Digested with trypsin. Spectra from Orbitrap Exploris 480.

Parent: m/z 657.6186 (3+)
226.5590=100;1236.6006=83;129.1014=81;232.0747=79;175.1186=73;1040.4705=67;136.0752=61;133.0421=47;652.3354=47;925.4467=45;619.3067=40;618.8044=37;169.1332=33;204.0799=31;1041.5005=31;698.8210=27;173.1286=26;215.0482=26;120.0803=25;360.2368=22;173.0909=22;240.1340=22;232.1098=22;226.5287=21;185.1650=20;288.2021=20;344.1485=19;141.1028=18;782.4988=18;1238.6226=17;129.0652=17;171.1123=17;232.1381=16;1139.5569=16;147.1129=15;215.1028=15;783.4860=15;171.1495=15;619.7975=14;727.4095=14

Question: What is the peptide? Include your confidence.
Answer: AC[Carbamidomethyl]VDEC[Carbamidomethyl]PVDC[Carbamidomethyl]IYEGKR
Conf.: secure

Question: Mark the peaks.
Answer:
1236.6006  y10
232.0747  b2
175.1186  y1
1040.4705  y8
136.0752  imm(Y)
133.0421  imm(C(cam))
652.3354  y5
925.4467  y7
619.3067  y10^2 isotope
618.8044  y10^2
204.0799  a2
698.8210  y11^2
360.2368  y3
1139.5569  y9
215.1028  internal VD

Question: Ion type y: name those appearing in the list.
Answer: y1, y3, y5, y7, y8, y9, y10 and y11.

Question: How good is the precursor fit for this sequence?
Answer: Expected m/z 657.6183; deviation +0.4 ppm.

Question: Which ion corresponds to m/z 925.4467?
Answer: m/z 925.4467 is labelled y7, which refers to the last 7 residues (CIYEGKR), charge 1+.